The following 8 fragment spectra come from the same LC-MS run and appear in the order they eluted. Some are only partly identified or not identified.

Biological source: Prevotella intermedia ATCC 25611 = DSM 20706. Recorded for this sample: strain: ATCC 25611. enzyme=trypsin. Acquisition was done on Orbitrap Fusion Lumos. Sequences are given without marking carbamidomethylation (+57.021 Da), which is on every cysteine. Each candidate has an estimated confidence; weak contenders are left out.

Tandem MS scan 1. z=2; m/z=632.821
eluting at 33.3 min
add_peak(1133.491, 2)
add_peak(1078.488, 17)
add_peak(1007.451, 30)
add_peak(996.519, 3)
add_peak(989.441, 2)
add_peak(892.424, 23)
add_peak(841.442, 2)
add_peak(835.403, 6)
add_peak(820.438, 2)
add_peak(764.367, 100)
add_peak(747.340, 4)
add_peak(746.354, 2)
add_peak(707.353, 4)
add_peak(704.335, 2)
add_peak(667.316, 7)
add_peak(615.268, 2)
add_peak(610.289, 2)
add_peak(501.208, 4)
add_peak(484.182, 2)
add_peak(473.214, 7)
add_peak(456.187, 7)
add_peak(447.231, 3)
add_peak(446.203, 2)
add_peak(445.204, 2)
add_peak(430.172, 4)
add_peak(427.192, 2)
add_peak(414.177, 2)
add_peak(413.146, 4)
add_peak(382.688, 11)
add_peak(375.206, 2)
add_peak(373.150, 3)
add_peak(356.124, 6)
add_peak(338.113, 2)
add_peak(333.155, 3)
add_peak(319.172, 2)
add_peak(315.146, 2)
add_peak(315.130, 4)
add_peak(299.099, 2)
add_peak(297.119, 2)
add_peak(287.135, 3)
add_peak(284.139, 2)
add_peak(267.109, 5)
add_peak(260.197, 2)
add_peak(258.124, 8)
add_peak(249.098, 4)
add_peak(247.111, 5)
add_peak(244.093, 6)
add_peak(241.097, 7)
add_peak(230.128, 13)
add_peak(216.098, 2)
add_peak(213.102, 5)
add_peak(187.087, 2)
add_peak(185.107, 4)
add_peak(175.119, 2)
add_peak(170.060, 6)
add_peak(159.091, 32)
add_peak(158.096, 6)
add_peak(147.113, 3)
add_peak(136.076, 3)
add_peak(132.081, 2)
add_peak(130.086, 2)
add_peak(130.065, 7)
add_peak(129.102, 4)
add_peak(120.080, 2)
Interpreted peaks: nothing assigned
Assignment: not identified
Measured neutral mass: 1263.627 Da

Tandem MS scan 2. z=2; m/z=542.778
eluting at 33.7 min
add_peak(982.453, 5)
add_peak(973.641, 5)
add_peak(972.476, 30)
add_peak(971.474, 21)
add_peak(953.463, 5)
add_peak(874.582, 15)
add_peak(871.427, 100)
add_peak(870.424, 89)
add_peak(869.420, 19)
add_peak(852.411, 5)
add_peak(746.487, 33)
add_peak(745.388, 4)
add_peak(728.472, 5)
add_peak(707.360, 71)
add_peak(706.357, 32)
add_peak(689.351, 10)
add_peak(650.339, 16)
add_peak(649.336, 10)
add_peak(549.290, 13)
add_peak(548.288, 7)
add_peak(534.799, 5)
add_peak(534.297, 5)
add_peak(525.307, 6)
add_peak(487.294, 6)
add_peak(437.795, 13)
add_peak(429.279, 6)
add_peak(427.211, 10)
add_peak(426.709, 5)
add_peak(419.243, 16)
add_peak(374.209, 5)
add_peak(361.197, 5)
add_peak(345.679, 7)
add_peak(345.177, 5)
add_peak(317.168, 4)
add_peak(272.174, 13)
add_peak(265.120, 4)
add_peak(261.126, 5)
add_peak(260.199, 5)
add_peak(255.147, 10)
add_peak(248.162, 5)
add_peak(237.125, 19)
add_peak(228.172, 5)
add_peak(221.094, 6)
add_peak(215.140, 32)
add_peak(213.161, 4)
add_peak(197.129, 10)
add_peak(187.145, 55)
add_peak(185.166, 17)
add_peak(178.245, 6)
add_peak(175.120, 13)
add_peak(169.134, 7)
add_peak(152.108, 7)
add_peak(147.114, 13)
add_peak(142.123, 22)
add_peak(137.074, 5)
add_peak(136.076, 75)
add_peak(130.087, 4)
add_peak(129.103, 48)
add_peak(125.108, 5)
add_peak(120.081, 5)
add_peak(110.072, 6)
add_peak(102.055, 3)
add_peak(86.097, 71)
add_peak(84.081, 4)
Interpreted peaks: nothing assigned
Assignment: no confident match
Measured neutral mass: 1083.541 Da

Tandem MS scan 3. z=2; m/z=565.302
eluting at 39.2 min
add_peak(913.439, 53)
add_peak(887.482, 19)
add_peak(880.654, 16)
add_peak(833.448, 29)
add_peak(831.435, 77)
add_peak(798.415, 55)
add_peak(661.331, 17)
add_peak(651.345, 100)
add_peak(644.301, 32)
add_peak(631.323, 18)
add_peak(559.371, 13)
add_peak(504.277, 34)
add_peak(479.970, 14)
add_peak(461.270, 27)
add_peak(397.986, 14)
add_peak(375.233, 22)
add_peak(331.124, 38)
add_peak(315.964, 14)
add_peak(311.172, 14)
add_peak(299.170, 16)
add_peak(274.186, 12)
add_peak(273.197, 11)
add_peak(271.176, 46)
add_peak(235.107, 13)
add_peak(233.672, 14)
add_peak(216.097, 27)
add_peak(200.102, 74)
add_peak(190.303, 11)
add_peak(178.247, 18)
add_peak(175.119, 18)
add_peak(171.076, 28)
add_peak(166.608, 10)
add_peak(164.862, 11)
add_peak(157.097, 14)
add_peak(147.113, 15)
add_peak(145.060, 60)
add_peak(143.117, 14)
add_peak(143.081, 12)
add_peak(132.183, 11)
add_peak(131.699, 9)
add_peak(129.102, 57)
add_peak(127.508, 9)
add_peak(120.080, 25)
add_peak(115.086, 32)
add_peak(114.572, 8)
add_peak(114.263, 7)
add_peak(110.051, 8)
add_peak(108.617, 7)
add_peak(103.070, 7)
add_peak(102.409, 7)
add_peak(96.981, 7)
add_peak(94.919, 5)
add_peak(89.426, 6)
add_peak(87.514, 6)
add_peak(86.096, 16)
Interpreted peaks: nothing assigned
Assignment: none found
Measured neutral mass: 1128.589 Da
Seems to contain ions of: SGADFFETVR, charge 2, m/z 564.77; its peaks: 145.060 is b2, 175.119 is y1, 216.097 is b3, 274.186 is y2, 331.124 is b4, 375.233 is y3, 504.277 is y4, 651.345 is y5, 798.415 is y6, 913.439 is y7

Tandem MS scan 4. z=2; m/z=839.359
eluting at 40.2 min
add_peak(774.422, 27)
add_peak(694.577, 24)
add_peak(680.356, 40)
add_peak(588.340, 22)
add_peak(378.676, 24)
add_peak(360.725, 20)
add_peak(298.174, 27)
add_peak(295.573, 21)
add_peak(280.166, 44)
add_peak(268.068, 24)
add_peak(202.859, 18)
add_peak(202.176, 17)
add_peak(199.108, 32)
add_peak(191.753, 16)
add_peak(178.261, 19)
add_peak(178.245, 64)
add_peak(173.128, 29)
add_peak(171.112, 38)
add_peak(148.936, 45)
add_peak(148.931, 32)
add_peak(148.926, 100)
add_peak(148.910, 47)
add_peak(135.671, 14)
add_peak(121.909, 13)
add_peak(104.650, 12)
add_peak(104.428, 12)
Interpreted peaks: nothing assigned
Assignment: unknown
Measured neutral mass: 1676.703 Da

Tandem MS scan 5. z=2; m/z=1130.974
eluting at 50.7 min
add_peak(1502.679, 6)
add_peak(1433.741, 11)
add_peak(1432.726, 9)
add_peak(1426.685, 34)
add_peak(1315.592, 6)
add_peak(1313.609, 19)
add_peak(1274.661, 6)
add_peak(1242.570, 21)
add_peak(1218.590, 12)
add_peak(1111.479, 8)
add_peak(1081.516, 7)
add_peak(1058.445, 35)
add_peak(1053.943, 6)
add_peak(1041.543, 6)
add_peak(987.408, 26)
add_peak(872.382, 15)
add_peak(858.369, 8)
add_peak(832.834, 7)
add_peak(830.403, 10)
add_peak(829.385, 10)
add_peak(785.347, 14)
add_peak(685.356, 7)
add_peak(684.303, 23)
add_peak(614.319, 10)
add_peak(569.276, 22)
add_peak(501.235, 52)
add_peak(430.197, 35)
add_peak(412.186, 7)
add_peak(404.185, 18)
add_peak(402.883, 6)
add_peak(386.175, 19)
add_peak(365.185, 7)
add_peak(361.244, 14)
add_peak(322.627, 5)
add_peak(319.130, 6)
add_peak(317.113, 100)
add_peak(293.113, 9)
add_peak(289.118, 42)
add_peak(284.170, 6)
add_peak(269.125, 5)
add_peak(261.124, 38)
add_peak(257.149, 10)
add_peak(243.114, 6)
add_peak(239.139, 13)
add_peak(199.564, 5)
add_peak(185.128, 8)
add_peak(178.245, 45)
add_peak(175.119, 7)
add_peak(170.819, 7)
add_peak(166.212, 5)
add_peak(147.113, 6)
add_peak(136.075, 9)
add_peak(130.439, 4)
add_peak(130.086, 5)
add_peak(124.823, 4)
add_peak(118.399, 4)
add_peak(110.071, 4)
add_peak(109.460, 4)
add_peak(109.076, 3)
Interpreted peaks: nothing assigned
Assignment: unassigned
Measured neutral mass: 2259.933 Da

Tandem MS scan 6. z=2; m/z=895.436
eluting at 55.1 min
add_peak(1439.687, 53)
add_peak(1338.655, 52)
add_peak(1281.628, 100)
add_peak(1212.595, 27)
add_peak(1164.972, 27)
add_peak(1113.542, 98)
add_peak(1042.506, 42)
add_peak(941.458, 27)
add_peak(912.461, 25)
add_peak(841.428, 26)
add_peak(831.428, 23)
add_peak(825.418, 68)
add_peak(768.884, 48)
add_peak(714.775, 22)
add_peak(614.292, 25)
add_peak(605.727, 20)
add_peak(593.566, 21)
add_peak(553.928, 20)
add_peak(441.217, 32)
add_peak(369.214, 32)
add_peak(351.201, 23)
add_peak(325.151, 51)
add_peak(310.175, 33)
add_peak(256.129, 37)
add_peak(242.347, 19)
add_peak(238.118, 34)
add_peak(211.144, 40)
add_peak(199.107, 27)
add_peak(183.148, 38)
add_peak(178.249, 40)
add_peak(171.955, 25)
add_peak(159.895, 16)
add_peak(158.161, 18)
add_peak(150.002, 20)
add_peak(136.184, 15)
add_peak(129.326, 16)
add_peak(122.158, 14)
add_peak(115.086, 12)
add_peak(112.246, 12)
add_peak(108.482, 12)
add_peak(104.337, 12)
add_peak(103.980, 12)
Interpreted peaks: nothing assigned
Assignment: unknown
Measured neutral mass: 1788.857 Da

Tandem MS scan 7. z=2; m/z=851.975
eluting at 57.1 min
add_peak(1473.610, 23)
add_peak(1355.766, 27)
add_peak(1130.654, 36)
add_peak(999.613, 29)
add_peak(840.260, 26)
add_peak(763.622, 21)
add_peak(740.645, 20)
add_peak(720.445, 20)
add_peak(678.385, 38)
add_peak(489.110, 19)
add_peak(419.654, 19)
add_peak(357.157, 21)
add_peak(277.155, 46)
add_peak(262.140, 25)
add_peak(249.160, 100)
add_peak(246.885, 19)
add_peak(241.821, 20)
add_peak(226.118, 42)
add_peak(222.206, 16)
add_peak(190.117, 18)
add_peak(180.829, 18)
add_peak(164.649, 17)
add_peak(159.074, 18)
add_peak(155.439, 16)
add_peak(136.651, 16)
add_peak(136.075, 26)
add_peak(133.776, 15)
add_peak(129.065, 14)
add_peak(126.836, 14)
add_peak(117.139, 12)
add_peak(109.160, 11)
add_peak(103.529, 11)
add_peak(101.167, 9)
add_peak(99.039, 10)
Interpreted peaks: 262.140 is y2 +DK, 999.613 is y9, 1130.654 is y10 +M, 1355.766 is y12 +PQ, 678.385 is y12++, 277.155 is b2 +YI, 249.160 is a2, 226.118 is internal-PQ, 357.157 is internal-PQM, 136.075 is imm. Y
Assignment: YIAPQMIEGLLLVDK, probability 90%
Chemical formula: C79H131N17O22S | Measured neutral mass: 1701.935 Da

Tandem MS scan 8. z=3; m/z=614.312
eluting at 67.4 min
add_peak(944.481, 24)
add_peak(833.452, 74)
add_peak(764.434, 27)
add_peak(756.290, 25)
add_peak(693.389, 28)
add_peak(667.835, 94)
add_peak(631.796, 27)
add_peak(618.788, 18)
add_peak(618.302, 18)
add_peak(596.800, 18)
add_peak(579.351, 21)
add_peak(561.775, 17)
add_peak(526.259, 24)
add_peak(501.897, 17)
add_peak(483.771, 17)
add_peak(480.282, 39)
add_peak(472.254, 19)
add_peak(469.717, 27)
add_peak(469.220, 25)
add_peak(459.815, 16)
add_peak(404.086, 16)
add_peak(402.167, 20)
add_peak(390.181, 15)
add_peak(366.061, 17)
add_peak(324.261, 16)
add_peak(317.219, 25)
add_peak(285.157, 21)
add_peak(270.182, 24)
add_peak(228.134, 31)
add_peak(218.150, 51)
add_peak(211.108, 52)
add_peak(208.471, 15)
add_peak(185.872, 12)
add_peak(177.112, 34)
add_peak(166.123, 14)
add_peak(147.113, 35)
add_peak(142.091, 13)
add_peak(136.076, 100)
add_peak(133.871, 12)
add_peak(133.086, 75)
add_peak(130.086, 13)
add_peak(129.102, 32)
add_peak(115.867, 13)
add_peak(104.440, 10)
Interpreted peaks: nothing assigned
Assignment: not identified
Measured neutral mass: 1839.914 Da